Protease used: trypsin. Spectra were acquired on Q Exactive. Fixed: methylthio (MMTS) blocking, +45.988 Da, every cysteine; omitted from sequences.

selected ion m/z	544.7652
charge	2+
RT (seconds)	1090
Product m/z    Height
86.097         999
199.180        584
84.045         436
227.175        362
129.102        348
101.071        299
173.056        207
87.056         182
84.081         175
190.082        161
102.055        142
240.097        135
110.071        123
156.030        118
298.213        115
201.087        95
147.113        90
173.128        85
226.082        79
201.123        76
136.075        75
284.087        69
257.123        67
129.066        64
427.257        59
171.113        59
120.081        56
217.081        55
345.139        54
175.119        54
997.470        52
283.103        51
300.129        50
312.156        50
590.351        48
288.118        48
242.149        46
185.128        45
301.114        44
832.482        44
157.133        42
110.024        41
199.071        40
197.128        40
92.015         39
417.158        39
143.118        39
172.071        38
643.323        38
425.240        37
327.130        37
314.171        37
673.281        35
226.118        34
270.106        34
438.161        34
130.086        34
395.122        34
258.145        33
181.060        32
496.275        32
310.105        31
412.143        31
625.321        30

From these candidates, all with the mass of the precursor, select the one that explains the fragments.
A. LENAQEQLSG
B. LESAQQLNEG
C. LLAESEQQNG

C

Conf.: near certain, 99%
Peak labels: 84.045 = E-H2O immonium, 86.097 = L/I immonium, 87.056 = N immonium, 101.071 = Q immonium, 102.055 = E immonium, 172.071 = y(2)-H2O, 173.056 = y(2)-NH3, 190.082 = y(2), 199.180 = a(2), 227.175 = b(2), 270.106 = AES-H2O internal, 288.118 = AES internal, 298.213 = b(3), 300.129 = y(3)-H2O, 301.114 = y(3)-NH3, 314.171 = LAE internal, 327.130 = SEQ-H2O internal, 345.139 = SEQ internal, 417.158 = AESE internal, 427.257 = b(4), 496.275 = b(5)-H2O, 625.321 = b(6)-H2O, 643.323 = b(6)